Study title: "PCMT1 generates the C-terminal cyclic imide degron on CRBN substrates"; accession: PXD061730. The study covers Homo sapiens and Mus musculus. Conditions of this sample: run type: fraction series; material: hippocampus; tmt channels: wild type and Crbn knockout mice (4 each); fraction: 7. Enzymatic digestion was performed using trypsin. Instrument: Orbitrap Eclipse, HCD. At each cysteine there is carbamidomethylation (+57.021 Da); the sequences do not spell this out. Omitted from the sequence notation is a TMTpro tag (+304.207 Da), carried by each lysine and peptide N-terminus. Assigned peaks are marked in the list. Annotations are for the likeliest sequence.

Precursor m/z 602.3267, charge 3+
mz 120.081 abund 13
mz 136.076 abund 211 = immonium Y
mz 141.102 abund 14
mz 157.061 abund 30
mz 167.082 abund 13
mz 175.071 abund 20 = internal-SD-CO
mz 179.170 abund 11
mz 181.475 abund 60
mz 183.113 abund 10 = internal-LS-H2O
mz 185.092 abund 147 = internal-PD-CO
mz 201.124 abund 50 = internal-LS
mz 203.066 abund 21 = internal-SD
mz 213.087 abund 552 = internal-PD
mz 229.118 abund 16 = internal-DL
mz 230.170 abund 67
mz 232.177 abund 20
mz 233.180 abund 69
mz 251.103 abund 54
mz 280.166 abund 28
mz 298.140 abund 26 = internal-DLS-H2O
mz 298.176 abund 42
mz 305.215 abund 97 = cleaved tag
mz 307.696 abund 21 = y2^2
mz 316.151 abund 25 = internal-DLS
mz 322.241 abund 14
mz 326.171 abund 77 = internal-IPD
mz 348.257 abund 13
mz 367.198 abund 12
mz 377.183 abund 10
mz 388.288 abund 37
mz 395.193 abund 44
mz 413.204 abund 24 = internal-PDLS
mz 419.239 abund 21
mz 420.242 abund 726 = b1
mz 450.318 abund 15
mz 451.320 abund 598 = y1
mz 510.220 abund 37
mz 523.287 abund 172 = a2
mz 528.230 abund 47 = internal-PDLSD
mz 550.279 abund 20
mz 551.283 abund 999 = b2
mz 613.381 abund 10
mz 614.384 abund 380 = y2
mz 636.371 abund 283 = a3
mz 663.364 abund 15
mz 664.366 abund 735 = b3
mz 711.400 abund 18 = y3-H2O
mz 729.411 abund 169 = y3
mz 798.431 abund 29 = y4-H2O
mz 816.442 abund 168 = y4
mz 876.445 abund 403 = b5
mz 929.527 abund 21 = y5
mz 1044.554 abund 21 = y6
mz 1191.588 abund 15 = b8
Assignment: DMIPDLSDYK, 0.99
Calculated mass: 1803.9574 Da
Error: +0.5 ppm
Intensity explained: 90%
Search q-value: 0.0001
Order taken from the database: none